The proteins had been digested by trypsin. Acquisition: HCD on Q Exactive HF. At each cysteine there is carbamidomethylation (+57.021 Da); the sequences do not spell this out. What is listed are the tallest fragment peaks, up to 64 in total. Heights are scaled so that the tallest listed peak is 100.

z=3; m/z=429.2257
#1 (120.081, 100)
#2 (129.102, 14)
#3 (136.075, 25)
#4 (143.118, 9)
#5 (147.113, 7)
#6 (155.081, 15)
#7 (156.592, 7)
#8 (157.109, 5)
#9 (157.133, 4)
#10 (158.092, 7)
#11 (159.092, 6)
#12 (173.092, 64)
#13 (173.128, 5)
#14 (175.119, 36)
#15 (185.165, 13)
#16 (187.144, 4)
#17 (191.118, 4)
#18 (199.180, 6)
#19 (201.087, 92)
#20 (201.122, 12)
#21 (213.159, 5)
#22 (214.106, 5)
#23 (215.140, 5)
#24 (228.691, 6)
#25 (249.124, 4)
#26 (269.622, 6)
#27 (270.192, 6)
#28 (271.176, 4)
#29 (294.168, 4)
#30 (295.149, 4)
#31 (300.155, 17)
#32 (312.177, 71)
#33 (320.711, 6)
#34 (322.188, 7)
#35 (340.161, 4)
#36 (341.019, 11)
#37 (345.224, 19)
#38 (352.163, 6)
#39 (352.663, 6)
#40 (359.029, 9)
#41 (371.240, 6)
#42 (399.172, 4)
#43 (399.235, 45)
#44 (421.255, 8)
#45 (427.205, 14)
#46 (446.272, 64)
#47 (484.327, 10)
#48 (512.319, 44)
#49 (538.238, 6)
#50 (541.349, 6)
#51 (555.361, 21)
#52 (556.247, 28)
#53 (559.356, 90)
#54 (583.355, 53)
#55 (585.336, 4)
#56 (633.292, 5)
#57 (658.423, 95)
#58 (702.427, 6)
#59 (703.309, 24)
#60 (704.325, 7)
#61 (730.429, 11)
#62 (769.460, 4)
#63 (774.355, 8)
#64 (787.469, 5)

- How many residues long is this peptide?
  Residues: 10.

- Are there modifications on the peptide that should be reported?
  The answer is no.

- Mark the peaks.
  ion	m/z
y1+	175.119
y2+	312.177
y2++	156.592
y3+	427.205
y3++	214.106
y4+	556.247
y5+	703.309
y5++	352.163
y6+	774.355
b2+	270.192
b3+	399.235
b4+	512.319
b5+	583.355
b6+	730.429
y1-H2O+	157.109
y1-NH3+	158.092
y2-H2O+	294.168
y2-NH3+	295.149
y4-H2O+	538.238
y4-H2O++	269.622
b3-H2O++	191.118
a3+	371.240
a4+	484.327
a5+	555.361
a6+	702.427
imm F	120.081

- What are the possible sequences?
  RIELAFEDHR
Confidence in the match: very strong, 99%

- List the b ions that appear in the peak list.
  b2, b3, b4, b5 and b6.

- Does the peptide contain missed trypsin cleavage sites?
  1 skipped, after R1.

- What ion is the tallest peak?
  mz=120.081; ion=imm F; description=the immonium ion of phenylalanine

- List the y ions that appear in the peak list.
  y1, y2, y3, y4, y5 and y6.